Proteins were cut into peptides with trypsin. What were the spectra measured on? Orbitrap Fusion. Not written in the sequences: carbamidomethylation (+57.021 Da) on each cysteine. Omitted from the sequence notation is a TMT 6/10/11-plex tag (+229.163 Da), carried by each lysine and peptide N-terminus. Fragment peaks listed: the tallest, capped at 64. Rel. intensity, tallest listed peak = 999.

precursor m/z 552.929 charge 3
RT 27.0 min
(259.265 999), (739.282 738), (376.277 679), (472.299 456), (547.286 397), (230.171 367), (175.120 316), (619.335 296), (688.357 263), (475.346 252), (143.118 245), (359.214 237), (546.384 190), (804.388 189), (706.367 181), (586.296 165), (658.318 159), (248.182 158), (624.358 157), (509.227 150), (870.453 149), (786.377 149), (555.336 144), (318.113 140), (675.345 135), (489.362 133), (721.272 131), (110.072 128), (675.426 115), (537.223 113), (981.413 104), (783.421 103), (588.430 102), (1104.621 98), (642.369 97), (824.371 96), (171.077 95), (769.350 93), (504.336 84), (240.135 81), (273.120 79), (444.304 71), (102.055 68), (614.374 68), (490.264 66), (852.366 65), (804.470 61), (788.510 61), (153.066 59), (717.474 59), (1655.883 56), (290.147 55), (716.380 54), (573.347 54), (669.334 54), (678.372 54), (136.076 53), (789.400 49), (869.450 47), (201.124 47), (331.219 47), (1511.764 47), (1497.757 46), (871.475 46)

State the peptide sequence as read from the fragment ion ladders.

The precursor, m/z 552.929 with charge state 3+, has neutral mass 1655.765 Da.

y-ion ladder, read starting at the C-terminus, from H2O plus a proton (19.018):
y1 175.120: +156.102 = R
y2 290.147: +115.027 = D
y4 490.264: +200.117 = possibly L/I + S, or T + V (order not shown)
y5 547.286: +57.022 = G
y6 675.345: +128.059 = Q
y7 804.388: +129.043 = E
Intact peptide (MH+) less the final y ion: 852.38 = unidentified residues

Reading from the N-terminal end, the b series starts at a proton (1.007):
b1 359.214: +358.207 = E with the terminal +229.16
b2 472.299: +113.085 = L/I
b3 619.335: +147.036 = M(+15.99)
b4 706.367: +87.032 = S

Across the two ladders, b 706.367 to the complement of y 804.388: 147.02 = M(+15.99)

So far the sequence reads ELM[Oxidation]SM[Oxidation]EQG[gap 200.117]DR, with masses in place of the unread parts. Leu and Ile weigh the same, so both are written L.

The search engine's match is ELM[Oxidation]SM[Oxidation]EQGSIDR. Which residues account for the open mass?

- SI: calculated 200.116, observed 200.117
Calculated mass 1655.770 Da; observed 1655.765 Da.

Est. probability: 99%
Marked peaks:
imm(E) 102.055
y1 175.120
tag ion 230.171
y2-NH3 273.120
y2 290.147
a1 331.219
b1 359.214
a2 444.304
b2 472.299
y4 490.264
y5 547.286
b3-CH4SO 555.336
b3 619.335
b4-CH4SO 642.369
y6-NH3 658.318
y6 675.345
a4 678.372
b4-H2O 688.357
b4 706.367
y7-H2O 786.377
b5-CH4SO 789.400
y7 804.388